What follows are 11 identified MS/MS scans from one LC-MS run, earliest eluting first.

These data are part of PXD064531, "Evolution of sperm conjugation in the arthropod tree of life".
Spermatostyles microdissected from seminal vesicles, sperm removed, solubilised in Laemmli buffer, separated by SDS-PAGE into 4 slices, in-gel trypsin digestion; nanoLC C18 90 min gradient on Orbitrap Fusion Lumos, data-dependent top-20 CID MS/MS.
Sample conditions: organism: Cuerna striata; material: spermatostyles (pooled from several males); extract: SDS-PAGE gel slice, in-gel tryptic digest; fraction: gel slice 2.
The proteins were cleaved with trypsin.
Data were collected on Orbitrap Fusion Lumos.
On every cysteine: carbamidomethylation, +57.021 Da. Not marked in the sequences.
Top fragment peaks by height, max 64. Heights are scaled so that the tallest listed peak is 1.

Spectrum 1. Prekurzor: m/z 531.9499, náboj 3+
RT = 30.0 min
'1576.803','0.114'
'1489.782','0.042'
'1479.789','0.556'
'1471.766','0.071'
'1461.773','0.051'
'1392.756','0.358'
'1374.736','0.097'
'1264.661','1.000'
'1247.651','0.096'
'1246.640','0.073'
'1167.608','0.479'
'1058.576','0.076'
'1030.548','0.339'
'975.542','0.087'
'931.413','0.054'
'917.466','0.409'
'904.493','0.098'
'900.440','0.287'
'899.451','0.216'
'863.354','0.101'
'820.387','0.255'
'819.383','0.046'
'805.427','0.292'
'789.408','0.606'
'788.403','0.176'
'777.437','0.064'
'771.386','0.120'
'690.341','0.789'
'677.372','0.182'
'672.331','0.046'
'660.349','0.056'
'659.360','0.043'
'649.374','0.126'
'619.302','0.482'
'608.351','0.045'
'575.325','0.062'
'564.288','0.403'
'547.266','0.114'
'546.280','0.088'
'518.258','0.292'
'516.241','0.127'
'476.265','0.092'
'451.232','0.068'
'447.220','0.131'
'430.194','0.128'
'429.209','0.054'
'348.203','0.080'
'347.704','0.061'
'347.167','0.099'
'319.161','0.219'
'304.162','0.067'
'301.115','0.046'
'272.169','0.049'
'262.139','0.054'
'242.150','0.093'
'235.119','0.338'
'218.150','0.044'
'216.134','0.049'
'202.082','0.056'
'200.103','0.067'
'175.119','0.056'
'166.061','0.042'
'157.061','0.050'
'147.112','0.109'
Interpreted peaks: y12 at 1264.661 | y7 at 690.341 | y8 at 789.408 | y14 at 1479.789 | y6 at 619.302 | y11 at 1167.608 | y9 at 917.466 | b5 at 564.288 | y13 at 1392.756 | y10 at 1030.548 | internal PH at 235.119 | b7 at 805.427 | y5 at 518.258 | y9-NH3 at 900.440 | y3 at 319.161 | y9-H2O at 899.451 | b6 at 677.372 | b7-NH3 at 788.403 | y4 at 447.220 | y4-NH3 at 430.194 | a6 at 649.374 | b5-NH3 at 547.266 | y1 at 147.112 | b8 at 904.493 | y13-H2O at 1374.736 | internal IQ at 242.150 | b5-H2O at 546.280 | b9 at 975.542 | internal PHI at 348.203 | b10-H2O at 1058.576 | internal AQ at 200.103 | a7 at 777.437 | internal PHIQV at 575.325 | b2 at 202.082 | b6-NH3 at 660.349 | y4-H2O at 429.209 | y2 at 262.139 | y14-H2O at 1461.773 | internal SK at 216.134 | internal QGD at 301.115 | y7-H2O at 672.331 | b6-H2O at 659.360
Candidates:
1. NSKPHIQVATAQGDK	0.99
Theoretical neutral mass: 1592.8271 Da

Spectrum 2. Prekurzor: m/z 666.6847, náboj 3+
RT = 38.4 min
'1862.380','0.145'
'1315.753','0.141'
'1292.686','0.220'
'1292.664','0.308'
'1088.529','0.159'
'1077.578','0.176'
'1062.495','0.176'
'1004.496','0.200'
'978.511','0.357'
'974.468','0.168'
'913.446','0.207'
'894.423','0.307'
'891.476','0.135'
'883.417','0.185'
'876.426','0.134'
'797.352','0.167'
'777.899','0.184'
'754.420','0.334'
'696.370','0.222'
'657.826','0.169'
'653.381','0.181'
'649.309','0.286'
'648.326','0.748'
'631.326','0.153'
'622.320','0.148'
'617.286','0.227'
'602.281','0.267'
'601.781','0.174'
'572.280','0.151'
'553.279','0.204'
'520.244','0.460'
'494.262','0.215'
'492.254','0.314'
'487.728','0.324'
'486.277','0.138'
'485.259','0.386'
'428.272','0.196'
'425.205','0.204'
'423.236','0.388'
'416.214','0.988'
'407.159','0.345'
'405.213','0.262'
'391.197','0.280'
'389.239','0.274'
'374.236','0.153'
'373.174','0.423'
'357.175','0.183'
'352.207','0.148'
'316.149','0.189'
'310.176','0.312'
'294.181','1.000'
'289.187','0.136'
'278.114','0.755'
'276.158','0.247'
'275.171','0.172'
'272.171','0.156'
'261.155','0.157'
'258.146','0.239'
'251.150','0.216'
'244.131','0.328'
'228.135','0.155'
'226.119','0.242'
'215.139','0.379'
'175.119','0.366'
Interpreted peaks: y9 at 978.511 | y7 at 754.420 | y12 at 1292.664 | y13(2+) at 696.370 | y14(2+) at 777.899 | y6 at 653.381 | y10 at 1077.578 | y3 at 289.187 | y8 at 891.476
Candidates:
1. KSDIYVSQVSHTHQVAAK	0.90
Theoretical neutral mass: 1997.0330 Da

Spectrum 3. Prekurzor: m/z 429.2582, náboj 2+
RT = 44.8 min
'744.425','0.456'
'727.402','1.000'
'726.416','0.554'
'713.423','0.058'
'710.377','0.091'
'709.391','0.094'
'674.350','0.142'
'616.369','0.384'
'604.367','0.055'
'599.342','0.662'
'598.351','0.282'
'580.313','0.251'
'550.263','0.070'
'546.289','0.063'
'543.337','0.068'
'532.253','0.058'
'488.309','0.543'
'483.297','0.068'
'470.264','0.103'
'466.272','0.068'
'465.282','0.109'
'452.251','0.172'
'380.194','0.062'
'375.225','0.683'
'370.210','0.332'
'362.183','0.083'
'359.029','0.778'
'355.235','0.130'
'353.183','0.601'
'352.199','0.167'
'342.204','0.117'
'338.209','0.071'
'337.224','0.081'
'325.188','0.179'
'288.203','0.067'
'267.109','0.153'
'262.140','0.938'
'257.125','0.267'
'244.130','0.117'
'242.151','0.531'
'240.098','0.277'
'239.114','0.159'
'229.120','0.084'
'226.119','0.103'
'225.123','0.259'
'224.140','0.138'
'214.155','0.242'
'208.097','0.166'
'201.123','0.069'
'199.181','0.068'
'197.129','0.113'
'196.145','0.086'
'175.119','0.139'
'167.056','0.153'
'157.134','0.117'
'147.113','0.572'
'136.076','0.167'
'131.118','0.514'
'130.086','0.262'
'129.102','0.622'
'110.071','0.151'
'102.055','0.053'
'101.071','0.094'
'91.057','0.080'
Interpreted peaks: y6-NH3 at 727.402 | y2 at 262.140 | y3 at 375.225 | y5-NH3 at 599.342 | y1-H2O at 129.102 | b3-NH3 at 353.183 | y1 at 147.113 | y6-H2O at 726.416 | y4 at 488.309 | b2 at 242.151 | y6 at 744.425 | y5 at 616.369 | b3 at 370.210 | y5-H2O at 598.351 | internal QQ at 257.125 | y1-NH3 at 130.086 | b2-NH3 at 225.123 | a2 at 214.155 | b3-H2O at 352.199 | b2-H2O at 224.140 | internal QLL at 355.235 | y2-H2O at 244.130 | internal LLD at 342.204 | b4-H2O at 465.282 | internal QLLD at 470.264 | Q immonium at 101.071 | internal LD at 229.120 | internal LD-CO at 201.123 | b4 at 483.297 | b4-NH3 at 466.272
Candidates:
1. IQQLLDK	0.99
Theoretical neutral mass: 856.5018 Da

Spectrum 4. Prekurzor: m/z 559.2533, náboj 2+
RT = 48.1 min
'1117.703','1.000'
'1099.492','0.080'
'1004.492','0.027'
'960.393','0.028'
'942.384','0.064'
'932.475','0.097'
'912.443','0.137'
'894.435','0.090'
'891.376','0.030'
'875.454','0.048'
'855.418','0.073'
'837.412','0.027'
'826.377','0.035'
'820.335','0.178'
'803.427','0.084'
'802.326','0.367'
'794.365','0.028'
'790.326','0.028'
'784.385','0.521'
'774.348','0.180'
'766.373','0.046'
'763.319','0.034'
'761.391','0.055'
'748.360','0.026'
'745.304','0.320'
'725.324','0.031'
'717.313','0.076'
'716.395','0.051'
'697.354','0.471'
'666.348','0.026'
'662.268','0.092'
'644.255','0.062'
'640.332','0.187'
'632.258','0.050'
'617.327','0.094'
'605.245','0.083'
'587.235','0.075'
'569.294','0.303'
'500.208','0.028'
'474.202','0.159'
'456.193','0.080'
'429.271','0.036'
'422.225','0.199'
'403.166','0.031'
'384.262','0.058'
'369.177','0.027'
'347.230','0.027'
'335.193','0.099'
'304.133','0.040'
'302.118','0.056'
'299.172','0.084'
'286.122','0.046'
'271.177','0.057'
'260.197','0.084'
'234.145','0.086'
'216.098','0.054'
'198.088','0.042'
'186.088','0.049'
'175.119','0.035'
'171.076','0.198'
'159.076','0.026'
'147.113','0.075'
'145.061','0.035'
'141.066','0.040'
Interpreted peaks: b5-NH3 at 662.268 | y1 at 147.113 | y6 at 826.377 | b6-H2O at 790.326 | y5 at 666.348
Candidates:
1. QYCLNEYK	0.90
Theoretical neutral mass: 1116.4910 Da

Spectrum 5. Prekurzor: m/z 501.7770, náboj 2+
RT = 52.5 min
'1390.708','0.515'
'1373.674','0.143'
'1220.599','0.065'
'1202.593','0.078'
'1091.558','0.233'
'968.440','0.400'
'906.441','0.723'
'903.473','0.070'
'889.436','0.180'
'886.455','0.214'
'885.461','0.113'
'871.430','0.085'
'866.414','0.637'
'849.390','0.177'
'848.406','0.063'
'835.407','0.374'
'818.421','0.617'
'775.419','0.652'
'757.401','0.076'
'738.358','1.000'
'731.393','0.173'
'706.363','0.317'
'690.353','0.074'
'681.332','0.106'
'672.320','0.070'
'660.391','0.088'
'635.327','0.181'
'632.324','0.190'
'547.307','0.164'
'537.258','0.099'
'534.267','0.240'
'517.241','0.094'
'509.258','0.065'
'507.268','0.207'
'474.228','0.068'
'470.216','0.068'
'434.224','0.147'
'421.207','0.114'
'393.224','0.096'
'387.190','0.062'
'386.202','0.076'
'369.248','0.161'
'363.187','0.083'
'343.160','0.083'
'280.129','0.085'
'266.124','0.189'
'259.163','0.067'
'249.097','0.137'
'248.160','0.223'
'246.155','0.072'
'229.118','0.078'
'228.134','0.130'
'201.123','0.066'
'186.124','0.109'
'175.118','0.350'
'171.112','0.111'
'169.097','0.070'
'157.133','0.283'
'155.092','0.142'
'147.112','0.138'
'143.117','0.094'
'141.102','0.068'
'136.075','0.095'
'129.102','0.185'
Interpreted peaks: y7 at 818.421 | a2 at 157.133 | y5 at 632.324 | y1-H2O at 129.102 | y6 at 731.393 | y1 at 147.112 | y3-H2O at 386.202 | y3-NH3 at 387.190
Candidates:
1. ALSVDIQEK	0.90
Theoretical neutral mass: 1001.5393 Da

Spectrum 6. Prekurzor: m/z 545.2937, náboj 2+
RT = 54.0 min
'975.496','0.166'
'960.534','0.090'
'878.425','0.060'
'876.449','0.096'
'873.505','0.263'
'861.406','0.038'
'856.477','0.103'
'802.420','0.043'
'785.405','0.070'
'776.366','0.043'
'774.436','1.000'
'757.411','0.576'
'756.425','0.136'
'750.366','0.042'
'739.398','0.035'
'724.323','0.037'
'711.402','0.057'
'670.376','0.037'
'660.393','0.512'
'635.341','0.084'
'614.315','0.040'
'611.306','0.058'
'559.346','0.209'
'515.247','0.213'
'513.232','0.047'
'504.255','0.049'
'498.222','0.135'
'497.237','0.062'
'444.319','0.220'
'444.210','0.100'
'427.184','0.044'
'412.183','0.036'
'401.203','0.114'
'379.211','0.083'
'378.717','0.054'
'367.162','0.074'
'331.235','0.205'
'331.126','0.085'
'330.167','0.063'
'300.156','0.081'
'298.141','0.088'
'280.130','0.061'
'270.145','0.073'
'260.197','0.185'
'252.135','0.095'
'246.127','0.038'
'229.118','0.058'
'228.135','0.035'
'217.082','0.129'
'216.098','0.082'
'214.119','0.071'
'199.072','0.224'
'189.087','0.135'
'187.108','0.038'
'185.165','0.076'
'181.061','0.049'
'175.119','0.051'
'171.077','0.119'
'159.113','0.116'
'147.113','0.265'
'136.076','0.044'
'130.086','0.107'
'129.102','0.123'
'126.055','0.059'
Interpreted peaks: y7 at 774.436 | y7-NH3 at 757.411 | y6 at 660.393 | y1 at 147.113 | y8 at 873.505 | b2-H2O at 199.072 | y4 at 444.319 | y5 at 559.346 | y3 at 331.235 | y2 at 260.197 | y7-H2O at 756.425 | a2 at 189.087 | b2 at 217.082 | y1-H2O at 129.102 | internal SV-CO at 159.113 | internal TDLA at 401.203 | y1-NH3 at 130.086 | y8-NH3 at 856.477 | internal NTDL at 444.210 | y9 at 960.534 | b3-H2O at 298.141 | internal NTD at 331.126 | y7-NH3(2+) at 379.211 | internal NT at 216.098 | internal DLA at 300.156 | internal VN at 214.119 | internal TDL at 330.167 | internal DL at 229.118 | y7-H2O(2+) at 378.717 | b5-H2O at 513.232 | internal SV at 187.108 | b4-H2O at 412.183
Candidates:
1. ESVNTDLAIK	0.99
Theoretical neutral mass: 1088.5714 Da

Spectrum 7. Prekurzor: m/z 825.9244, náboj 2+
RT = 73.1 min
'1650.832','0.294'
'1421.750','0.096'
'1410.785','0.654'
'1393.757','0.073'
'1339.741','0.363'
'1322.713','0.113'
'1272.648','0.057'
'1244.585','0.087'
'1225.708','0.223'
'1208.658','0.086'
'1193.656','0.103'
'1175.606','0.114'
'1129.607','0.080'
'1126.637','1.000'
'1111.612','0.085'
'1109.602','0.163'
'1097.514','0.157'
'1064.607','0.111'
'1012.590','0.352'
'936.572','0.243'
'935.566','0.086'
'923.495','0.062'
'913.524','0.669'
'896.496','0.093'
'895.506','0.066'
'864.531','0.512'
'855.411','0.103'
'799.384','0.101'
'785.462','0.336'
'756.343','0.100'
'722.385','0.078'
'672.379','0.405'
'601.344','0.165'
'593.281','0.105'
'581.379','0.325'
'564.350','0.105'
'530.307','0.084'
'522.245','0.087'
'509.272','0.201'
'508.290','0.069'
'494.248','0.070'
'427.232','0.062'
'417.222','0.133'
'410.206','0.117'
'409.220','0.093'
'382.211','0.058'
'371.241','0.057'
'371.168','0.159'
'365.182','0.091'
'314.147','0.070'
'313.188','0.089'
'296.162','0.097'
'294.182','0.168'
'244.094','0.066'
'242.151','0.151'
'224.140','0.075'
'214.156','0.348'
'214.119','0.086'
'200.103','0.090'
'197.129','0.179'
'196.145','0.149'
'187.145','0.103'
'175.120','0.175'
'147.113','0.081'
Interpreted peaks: p at 1650.832 | y2 at 294.182 | b11 at 1097.514 | b6 at 593.281 | b8 at 855.411 | b7 at 756.343 | b2 at 200.103 | b12 at 1244.585 | b5 at 522.245 | y1 at 147.113 | y10 at 1129.607 | b3 at 314.147 | a5 at 494.248 | y8 at 895.506
Candidates:
1. AQNAHAYVNAGFLFK	0.90
Theoretical neutral mass: 1649.8314 Da
Apparently also in the isolation window: QIANVNVQIAAINQR, 2+, precursor 826.47. Ions: y1 at 175.120 | b2 at 242.151 | b3 at 313.188 | y3 at 417.222 | b4 at 427.232 | y4 at 530.307 | y5 at 601.344 | y6 at 672.379 | y7 at 785.462 | y8 at 913.524 | y9 at 1012.590 | y10 at 1126.637 | y11 at 1225.708 | y12 at 1339.741 | y13 at 1410.785

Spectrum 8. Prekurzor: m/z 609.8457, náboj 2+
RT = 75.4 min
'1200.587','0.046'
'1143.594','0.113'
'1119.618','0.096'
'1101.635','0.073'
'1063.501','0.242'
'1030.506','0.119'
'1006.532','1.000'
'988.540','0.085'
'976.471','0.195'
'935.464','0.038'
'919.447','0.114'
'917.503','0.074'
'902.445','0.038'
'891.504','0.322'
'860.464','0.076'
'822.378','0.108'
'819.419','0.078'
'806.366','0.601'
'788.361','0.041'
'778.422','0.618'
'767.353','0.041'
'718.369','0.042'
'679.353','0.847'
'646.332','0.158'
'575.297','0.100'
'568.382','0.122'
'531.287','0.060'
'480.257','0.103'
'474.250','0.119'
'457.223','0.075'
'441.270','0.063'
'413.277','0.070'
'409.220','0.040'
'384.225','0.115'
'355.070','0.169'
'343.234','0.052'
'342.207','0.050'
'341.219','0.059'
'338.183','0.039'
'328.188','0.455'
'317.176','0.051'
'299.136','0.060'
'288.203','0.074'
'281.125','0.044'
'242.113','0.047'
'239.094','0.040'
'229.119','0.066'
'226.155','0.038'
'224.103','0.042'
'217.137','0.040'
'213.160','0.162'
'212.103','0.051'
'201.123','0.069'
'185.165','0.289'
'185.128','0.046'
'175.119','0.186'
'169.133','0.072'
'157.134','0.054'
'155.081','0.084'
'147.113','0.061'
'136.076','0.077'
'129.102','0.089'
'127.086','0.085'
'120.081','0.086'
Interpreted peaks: y9 at 1006.532 | y6 at 679.353 | y7 at 778.422 | b3 at 328.188 | y8 at 891.504 | a2 at 185.165 | y1 at 175.119 | b2 at 213.160 | y4 at 480.257 | y10 at 1119.618 | Y immonium at 136.076 | a4 at 413.277 | internal LD-CO at 201.123 | internal LD at 229.119 | b4 at 441.270 | y3 at 409.220 | y2 at 338.183
Candidates:
1. VLDLVAQAAYR	0.99
Theoretical neutral mass: 1217.6768 Da

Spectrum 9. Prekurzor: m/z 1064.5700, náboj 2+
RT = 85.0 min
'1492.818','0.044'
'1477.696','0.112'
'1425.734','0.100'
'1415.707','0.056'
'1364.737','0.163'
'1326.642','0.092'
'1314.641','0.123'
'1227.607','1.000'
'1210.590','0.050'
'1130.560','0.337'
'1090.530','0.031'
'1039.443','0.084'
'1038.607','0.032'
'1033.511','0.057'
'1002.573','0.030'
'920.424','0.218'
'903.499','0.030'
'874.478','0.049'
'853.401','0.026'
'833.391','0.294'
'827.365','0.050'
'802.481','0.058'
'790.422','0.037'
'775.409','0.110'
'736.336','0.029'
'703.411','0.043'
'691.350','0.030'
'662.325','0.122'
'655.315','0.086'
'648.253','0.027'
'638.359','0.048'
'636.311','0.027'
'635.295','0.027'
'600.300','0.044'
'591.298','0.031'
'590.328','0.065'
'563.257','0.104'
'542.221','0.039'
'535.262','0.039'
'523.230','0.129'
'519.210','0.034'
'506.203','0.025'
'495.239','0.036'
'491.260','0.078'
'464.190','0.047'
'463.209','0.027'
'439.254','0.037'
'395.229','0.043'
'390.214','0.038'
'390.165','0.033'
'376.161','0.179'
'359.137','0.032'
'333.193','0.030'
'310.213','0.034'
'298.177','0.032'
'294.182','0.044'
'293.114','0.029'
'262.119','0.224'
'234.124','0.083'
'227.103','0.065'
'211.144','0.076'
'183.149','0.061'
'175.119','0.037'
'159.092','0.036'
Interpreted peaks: b10 at 1227.607 | b2 at 262.119 | b3 at 376.161 | y12 at 1364.737 | b4 at 523.230 | internal PNDHVV at 662.325 | internal PNDHV at 563.257 | b12 at 1425.734 | b11 at 1326.642 | b11-NH3(2+) at 655.315 | a2 at 234.124 | y4 at 491.260 | y5 at 590.328 | y7 at 802.481 | internal PNDH at 464.190 | y13 at 1492.818 | y6 at 703.411 | y3 at 390.214 | W immonium at 159.092 | b3-NH3 at 359.137 | y9 at 1038.607 | b9 at 1090.530 | y2 at 333.193 | b5 at 636.311 | b4-NH3 at 506.203
Candidates:
1. NFNFIKPNDHVVIVTGWK	0.99
Theoretical neutral mass: 2127.1265 Da
Apparently also in the isolation window: IVPIVEPEVLPDGDHDLDR, 2+, precursor 1064.55. Ions: y1 at 175.119 | b3 at 310.213 | y7 at 827.365 | y9 at 1039.443 | y13 at 1477.696

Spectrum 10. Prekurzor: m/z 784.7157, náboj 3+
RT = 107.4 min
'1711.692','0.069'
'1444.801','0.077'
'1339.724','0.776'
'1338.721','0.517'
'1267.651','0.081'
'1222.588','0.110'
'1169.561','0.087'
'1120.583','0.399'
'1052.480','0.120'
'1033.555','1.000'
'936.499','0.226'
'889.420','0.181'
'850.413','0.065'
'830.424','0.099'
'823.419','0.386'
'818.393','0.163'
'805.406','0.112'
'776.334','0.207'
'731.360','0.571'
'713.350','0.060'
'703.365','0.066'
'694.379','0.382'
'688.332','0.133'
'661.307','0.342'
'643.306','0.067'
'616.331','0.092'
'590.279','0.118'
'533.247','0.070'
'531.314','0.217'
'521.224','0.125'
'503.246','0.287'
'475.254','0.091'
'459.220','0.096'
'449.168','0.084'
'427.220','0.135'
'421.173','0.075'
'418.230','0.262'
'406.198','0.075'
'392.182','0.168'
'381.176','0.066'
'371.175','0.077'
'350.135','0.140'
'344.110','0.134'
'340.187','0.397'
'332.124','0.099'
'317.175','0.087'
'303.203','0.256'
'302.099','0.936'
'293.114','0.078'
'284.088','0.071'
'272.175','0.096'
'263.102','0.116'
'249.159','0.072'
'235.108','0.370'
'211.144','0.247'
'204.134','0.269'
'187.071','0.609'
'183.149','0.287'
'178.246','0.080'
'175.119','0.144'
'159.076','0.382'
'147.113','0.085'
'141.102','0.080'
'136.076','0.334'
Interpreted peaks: y6 at 661.307 | Y immonium at 136.076 | y7 at 776.334 | y8 at 889.420 | y1 at 175.119 | b7-NH3 at 688.332 | y9 at 1052.480 | y11 at 1222.588 | b11-H2O at 1169.561 | y4 at 533.247 | b8-H2O at 850.413
Candidates:
1. QPPPEGVYVYGLYLDGAGWDR	0.90
Theoretical neutral mass: 2351.1222 Da
Apparently also in the isolation window: DADFSPIEYLDVGK, 2+, precursor 784.88. Ions: y1 at 147.113 | b2 at 187.071 | y2 at 204.134 | b3 at 302.099 | y3 at 303.203 | y4 at 418.230 | b4 at 449.168 | y5 at 531.314 | y6 at 694.379 | y7 at 823.419 | y9 at 1033.555 | y11 at 1267.651

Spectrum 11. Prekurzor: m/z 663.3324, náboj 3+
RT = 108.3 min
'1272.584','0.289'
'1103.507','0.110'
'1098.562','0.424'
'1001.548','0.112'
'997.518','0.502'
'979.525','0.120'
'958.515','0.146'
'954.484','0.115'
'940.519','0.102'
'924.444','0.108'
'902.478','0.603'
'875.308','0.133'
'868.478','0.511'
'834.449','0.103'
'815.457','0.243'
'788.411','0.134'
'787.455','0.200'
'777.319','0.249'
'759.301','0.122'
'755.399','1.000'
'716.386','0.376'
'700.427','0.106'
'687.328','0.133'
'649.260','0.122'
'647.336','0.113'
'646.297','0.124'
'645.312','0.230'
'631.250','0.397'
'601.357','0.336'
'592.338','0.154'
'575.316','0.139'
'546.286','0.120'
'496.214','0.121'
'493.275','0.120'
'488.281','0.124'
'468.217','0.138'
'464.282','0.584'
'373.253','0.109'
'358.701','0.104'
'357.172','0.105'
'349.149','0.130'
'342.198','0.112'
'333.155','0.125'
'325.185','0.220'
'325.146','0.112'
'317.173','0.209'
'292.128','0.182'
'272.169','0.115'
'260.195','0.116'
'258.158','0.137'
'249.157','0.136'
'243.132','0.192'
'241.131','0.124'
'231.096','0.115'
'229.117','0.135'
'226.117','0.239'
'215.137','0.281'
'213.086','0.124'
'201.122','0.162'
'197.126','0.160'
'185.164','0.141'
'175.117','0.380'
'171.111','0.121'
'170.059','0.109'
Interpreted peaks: y6 at 755.399 | y4 at 464.282 | y7 at 868.478 | y8 at 997.518 | y9 at 1098.562 | b5-H2O at 631.250 | b6 at 777.319 | y5 at 592.338 | y5-NH3 at 575.316 | a2 at 258.158 | internal YQG at 349.149 | b5 at 649.260 | b6-H2O at 759.301 | internal YQGF at 496.214 | y8-H2O at 979.525 | y2 at 260.195
Candidates:
1. WVDM[+15.9949]TQLTEIYQGFIK	0.99
Theoretical neutral mass: 1986.9761 Da